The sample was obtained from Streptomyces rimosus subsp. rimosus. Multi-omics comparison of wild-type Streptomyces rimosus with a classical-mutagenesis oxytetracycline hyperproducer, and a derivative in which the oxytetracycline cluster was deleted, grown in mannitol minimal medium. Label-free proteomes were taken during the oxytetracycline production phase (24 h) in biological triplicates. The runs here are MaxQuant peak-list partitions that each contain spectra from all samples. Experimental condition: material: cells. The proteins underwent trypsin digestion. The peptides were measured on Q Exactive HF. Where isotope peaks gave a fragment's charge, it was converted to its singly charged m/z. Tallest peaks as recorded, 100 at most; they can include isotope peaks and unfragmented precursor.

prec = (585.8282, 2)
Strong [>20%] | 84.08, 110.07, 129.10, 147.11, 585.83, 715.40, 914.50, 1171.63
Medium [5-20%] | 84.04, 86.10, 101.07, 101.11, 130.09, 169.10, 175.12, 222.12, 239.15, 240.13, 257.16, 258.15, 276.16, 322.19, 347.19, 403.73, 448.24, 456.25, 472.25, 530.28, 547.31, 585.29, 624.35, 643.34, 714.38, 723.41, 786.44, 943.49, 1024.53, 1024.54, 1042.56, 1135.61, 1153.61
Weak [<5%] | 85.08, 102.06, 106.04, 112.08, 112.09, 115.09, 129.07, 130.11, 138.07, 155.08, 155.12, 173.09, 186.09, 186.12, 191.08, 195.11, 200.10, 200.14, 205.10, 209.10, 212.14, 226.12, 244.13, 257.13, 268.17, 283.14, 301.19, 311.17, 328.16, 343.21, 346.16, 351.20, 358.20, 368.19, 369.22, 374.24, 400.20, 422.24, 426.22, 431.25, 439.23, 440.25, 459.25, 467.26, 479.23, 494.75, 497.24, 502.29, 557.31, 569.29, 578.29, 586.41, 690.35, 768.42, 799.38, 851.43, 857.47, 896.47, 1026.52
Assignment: KQGAAPAVTAEK (confidence 99%)
Modifications: none
Theoretical neutral mass: 1169.6404 Da
Precursor error: +1.2 ppm
Bonds covered: 10 of 11
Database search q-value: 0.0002
Source protein: TQXA domain-containing protein (SRIMR7_26685, A0ABY3Z6I0)
Position in protein: 315-326
Taxon: Streptomyces rimosus
Measured neutral mass: 1169.642 Da
Order taken from the database: P6-A7
Explained peaks:
m/z 84.04: immonium E-H2O
m/z 84.08: immonium K-NH3
m/z 85.08: immonium K-NH3 M+1
m/z 101.07: immonium Q
m/z 101.11: a1
m/z 102.06: immonium E
m/z 129.10: y1-H2O
m/z 130.09: y1-NH3
m/z 130.11: y1-H2O M+1
m/z 147.11: y1
m/z 200.10: GAA internal
m/z 239.15: b2-H2O
m/z 240.13: b2-NH3
m/z 257.13: QGA internal
m/z 257.16: b2
m/z 258.15: y2-H2O
m/z 268.17: PAV internal
m/z 276.16: y2
m/z 311.17: AAPA internal
m/z 328.16: QGAA internal
m/z 347.19: y3
m/z 358.20: y7 2+
m/z 368.19: b4-NH3
m/z 369.22: PAVT internal
m/z 403.73: b9-H2O 2+
m/z 439.23: b5-NH3
m/z 440.25: PAVTA internal
m/z 448.24: y4
m/z 456.25: b5
m/z 530.28: y5-NH3
m/z 547.31: y5
m/z 569.29: PAVTAE internal
m/z 585.83: parent 2+
m/z 624.35: b7
m/z 715.40: y7
m/z 723.41: b8
m/z 786.44: y8
m/z 857.47: y9
m/z 914.50: y10
m/z 1024.54: b11
m/z 1042.56: y11